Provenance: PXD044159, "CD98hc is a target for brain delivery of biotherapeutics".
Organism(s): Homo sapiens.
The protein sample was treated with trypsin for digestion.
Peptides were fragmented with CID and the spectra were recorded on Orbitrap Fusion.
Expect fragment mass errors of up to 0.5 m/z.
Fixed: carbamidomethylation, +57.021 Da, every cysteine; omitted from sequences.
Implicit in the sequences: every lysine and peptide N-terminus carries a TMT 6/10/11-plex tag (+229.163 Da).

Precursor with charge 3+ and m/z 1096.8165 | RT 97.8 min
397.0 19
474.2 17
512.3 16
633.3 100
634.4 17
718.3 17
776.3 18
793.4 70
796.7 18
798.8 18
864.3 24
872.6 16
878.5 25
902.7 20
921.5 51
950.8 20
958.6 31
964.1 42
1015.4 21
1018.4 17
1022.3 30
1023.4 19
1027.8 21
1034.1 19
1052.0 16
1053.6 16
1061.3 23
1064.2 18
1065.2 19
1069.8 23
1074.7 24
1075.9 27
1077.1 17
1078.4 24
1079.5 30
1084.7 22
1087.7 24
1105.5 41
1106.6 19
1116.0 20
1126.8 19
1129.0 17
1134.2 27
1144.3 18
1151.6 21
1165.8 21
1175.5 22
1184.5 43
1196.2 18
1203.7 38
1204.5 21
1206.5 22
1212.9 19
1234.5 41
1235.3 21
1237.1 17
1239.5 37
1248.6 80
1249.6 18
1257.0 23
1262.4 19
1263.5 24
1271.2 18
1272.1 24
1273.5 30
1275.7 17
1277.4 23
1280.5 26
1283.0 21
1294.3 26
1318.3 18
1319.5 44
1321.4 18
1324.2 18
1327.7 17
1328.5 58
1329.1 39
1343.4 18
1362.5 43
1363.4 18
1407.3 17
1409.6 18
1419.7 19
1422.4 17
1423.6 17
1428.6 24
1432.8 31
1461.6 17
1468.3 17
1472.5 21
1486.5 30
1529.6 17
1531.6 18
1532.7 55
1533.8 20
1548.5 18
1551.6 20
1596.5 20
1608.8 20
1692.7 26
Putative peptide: GTSGDACNLEQGLCGCVEETGACPCK
Confidence: 0.99
Chemical formula: C124[13C]8H216N36[15N]2O49S5
Calculated monoisotopic mass: 3287.4391 Da
Precursor mass error: -3.5 ppm
Matched intensity: 46%
Bonds covered: 15 of 25
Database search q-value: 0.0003
Protein match: Laminin subunit alpha-1 (LAMA1, P25391)
Protein positions: 1096-1121
Organism: Homo sapiens
Peak assignments:
633.3 y3
634.4 y3 iso1
718.3 b6
776.3 y4-NH3
793.4 y4
798.8 y12(2+)
864.3 y5
921.5 y6
964.1 y15(2+)
1022.3 y7
1023.4 y7 iso1
1027.8 y16(2+)
1105.5 b9
1106.6 b9 iso1
1134.2 b19(2+)
1151.6 y8
1175.5 b20-H2O(2+)
1184.5 b20(2+)
1206.5 y19(2+) or a10
1212.9 b21(2+)
1234.5 b10
1235.3 b10 iso1
1239.5 b22-H2O(2+)
1248.6 b22(2+)
1263.5 y9-NH3
1280.5 y9
1319.5 b23-H2O(2+)
1321.4 y21(2+)
1328.5 b23(2+)
1362.5 b11
1363.4 b11 iso1
1419.7 b12
1532.7 b13
1533.8 b13 iso1
1692.7 b14